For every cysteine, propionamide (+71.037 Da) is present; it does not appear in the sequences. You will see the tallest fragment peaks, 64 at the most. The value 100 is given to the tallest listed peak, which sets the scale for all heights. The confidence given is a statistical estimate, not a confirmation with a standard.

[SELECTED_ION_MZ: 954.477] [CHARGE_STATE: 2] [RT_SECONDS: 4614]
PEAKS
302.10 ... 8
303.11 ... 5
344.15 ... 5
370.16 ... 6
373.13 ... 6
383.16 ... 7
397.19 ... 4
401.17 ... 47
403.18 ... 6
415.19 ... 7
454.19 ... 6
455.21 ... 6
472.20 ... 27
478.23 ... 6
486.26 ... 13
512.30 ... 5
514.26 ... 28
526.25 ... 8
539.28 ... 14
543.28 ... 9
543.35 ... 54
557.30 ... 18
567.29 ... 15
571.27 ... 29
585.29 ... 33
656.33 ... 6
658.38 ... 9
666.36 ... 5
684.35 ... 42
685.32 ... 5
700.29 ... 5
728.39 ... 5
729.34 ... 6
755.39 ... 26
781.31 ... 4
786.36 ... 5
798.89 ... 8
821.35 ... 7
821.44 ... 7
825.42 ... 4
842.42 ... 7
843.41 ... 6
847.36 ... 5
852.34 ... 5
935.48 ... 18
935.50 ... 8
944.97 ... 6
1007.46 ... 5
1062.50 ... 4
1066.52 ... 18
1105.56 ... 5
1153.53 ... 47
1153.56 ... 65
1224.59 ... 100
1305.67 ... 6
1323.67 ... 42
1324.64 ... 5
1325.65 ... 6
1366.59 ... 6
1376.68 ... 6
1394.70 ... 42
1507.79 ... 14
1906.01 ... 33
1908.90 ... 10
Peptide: GDEVIAVASMNYDPIVSK
Posterior probability: 0.99
Not ruled out: none
PTMs: none | Molecular formula: C83H134N20O29S | Bonds covered: 11 of 17 | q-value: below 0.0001 | Taxon: Homo sapiens | Neutral mass: 1906.939 Da | Order not fixed by the main ion series: G1-E3, P14-K18
Explained peaks: b3 (302.10); b4-H2O (383.16); b4 (401.17); a5 (486.26); b5 (514.26); y5 (543.35); a6 (557.30); b6-H2O (567.29); b6 (585.29); y6 (658.38); b7-H2O (666.36); b7 (684.35); b8 (755.39); y7 (821.44); b9 (842.42); y8 (935.48); y9 (1066.52); y10 (1153.56); y11 (1224.59); y12-H2O (1305.67); y12 (1323.67); y13-H2O (1376.68); y13 (1394.70); y14 (1507.79)

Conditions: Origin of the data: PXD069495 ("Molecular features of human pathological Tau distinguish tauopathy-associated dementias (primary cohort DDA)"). Organism: Homo sapiens. The sample: material: cerebral cortex; clinical group: chronic traumatic encephalopathy; extract: sarkosyl-insoluble fraction. Digestion: trypsin. The instrument used was timsTOF Pro.